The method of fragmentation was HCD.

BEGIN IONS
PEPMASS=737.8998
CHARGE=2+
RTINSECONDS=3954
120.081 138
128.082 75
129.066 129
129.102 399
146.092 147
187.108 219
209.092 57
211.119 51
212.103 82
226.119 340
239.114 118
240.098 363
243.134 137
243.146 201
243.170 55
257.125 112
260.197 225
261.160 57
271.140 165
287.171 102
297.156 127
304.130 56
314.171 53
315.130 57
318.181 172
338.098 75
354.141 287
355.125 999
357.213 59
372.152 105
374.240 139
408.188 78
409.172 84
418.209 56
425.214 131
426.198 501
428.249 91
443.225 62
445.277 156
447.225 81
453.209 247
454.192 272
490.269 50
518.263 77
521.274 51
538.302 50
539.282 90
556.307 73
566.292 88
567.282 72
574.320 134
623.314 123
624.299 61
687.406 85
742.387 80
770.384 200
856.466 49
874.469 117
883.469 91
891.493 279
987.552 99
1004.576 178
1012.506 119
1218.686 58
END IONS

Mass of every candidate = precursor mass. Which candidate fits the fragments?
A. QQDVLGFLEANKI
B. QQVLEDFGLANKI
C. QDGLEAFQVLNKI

Answer: A (QQDVLGFLEANKI). Matched b and y ions per candidate: 9 for A, 5 for B and 2 for C.

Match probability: 99%
What each peak is:
- y2+, 260.20
- y3+, 374.24
- y4+, 445.28
- y5+, 574.32
- y6+, 687.41
- y8+, 891.49
- y9+, 1004.58
- b2+, 257.13
- b3+, 372.15
- y2-NH3+, 243.17
- y3-NH3+, 357.21
- y4-NH3+, 428.25
- y5-H2O+, 556.31
- y8-NH3+, 874.47
- y9-NH3+, 987.55
- b2-H2O+, 239.11
- b2-NH3+, 240.10
- b3-H2O+, 354.14
- b3-NH3+, 355.13
- b4-H2O+, 453.21
- b4-NH3+, 454.19
- b5-H2O+, 566.29
- b5-NH3+, 567.28
- b6-H2O+, 623.31
- b6-NH3+, 624.30
- b7-H2O+, 770.38
- b8-H2O+, 883.47
- b9-H2O+, 1012.51
- int LE, 243.13
- int NK, 243.15
- int FL, 261.16
- int LEA, 314.17
- int EAN, 315.13
- int LGF, 318.18
- int EANK, 443.23
- int GFLE, 447.23
- imm(F), 120.08